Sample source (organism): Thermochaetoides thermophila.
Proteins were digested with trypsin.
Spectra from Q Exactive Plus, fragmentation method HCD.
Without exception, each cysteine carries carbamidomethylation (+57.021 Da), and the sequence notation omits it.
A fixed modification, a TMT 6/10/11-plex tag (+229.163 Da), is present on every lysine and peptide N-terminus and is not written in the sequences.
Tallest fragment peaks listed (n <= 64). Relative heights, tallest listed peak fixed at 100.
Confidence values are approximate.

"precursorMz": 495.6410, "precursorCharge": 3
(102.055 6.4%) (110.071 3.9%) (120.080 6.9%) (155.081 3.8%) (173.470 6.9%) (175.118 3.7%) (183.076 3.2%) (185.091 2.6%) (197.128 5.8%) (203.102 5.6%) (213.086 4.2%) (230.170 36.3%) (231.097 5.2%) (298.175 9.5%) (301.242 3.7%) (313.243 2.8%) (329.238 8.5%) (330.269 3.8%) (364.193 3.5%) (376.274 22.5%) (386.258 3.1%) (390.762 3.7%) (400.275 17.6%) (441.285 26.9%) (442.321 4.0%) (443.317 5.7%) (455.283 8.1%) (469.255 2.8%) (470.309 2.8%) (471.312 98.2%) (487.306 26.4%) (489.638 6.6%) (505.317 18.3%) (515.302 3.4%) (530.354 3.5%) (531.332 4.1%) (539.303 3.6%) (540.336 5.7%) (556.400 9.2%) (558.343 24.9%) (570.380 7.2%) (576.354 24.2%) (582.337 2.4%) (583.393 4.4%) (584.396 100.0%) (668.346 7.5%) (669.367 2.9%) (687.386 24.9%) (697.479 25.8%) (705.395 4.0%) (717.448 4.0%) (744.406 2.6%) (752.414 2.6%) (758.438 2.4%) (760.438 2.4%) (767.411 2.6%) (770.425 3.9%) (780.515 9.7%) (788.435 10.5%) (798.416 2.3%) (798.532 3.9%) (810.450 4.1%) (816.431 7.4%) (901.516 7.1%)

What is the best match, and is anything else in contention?
- QIILEEGPK 0.90

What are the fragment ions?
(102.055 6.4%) [imm(E)] (110.071 3.9%) [?] (120.080 6.9%) [?] (155.081 3.8%) [internal-GP] (173.470 6.9%) [?] (175.118 3.7%) [?] (183.076 3.2%) [?] (185.091 2.6%) [?] (197.128 5.8%) [?] (203.102 5.6%) [?] (213.086 4.2%) [?] (230.170 36.3%) [whole tag] (231.097 5.2%) [?] (298.175 9.5%) [?] (301.242 3.7%) [?] (313.243 2.8%) [?] (329.238 8.5%) [?] (330.269 3.8%) [?] (364.193 3.5%) [?] (376.274 22.5%) [y1] (386.258 3.1%) [?] (390.762 3.7%) [?] (400.275 17.6%) [?] (441.285 26.9%) [?] (442.321 4.0%) [?] (443.317 5.7%) [a2] (455.283 8.1%) [?] (469.255 2.8%) [?] (470.309 2.8%) [?] (471.312 98.2%) [b2] (487.306 26.4%) [?] (489.638 6.6%) [p-18^3] (505.317 18.3%) [?] (515.302 3.4%) [?] (530.354 3.5%) [y3] (531.332 4.1%) [?] (539.303 3.6%) [?] (540.336 5.7%) [?] (556.400 9.2%) [a3] (558.343 24.9%) [?] (570.380 7.2%) [?] (576.354 24.2%) [?] (582.337 2.4%) [?] (583.393 4.4%) [?] (584.396 100.0%) [b3] (668.346 7.5%) [?] (669.367 2.9%) [?] (687.386 24.9%) [?] (697.479 25.8%) [b4] (705.395 4.0%) [?] (717.448 4.0%) [?] (744.406 2.6%) [?] (752.414 2.6%) [?] (758.438 2.4%) [?] (760.438 2.4%) [?] (767.411 2.6%) [?] (770.425 3.9%) [y5-18] (780.515 9.7%) [?] (788.435 10.5%) [y5] (798.416 2.3%) [?] (798.532 3.9%) [?] (810.450 4.1%) [?] (816.431 7.4%) [?] (901.516 7.1%) [y6]

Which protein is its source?
Pyruvate carboxylase (CTHT_0073000, G0SHQ5, Chaetomium thermophilum), residues 555 to 563.